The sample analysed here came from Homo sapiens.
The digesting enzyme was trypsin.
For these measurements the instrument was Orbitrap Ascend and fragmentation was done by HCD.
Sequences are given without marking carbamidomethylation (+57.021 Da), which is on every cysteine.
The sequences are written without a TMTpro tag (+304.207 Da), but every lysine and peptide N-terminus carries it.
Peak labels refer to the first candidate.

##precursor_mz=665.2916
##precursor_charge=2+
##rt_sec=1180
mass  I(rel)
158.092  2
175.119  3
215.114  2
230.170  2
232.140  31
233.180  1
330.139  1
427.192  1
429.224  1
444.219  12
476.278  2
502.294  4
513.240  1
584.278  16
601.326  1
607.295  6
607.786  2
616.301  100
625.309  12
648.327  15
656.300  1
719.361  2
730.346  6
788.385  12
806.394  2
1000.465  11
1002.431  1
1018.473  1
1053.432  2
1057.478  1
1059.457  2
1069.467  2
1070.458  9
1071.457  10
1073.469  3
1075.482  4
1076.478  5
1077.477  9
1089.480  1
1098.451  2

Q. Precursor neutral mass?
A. 1328.569 Da, calculated as (m/z − 1.00728) × 2.

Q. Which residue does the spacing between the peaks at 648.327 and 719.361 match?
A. Spacing 71.034 -> alanine (A), residue mass 71.037.

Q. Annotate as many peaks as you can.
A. 175.119 y1; 232.140 y2; 444.219 y4; 476.278 b2; 648.327 b4; 719.361 b5; 158.092 y1-NH3; 215.114 y2-NH3; 330.139 y3-NH3; 427.192 y4-NH3; 513.240 y5-H3PO4; 584.278 y6-H3PO4; 788.385 b6-H3PO4; 1000.465 b8-H3PO4; 1057.478 b9-H3PO4; 616.301 precursor-H3PO4^2+

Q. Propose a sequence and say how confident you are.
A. GNGDAS[Phospho]PDGR, 99%